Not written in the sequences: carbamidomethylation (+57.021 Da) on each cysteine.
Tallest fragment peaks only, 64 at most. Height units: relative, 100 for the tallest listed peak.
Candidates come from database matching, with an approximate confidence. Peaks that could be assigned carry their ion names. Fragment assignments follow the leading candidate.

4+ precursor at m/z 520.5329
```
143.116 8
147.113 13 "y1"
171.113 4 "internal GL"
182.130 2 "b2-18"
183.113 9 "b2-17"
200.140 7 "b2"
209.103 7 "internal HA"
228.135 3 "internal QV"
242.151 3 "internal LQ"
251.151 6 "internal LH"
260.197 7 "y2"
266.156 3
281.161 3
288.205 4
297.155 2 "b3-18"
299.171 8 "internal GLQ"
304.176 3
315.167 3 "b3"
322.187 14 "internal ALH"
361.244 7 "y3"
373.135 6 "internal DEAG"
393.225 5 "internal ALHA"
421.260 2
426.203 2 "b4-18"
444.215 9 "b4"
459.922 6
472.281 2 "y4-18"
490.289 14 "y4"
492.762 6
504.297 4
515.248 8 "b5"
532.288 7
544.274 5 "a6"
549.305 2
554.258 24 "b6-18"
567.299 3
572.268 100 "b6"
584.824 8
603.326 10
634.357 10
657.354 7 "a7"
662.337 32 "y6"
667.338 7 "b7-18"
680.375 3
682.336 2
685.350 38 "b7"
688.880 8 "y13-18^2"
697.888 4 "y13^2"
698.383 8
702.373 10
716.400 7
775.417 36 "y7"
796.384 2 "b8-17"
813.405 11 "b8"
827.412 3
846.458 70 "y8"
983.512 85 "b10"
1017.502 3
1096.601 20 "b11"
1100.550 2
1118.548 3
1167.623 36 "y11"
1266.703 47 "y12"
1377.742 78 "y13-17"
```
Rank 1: KADEAGLQVALHAIGDETIK
Confidence in the match: very strong, 99%
Other candidates: none found
Formula: C90H151N25O31 | Calculated mass: 2078.1008 Da | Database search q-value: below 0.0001 | Protein match: Amidohydrolase 3 domain-containing protein (SMACR_01410, A0A8S8ZXU6) | Species: Sordaria macrospora | Precursor neutral mass: 2078.102 Da | Order not shown by the fragments: K1-A2, G15-D16

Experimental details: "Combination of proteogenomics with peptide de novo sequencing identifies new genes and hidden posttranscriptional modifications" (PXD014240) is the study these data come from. Sampled organism(s): Sordaria macrospora. Sample details: strain: R19027 (wild type); genotype: wild type; genome: PRJNA391581; material: mycelium; time: 7 days; medium: BMM liquid medium; method: trypsin digestion, pH 8. The digest was prepared with trypsin.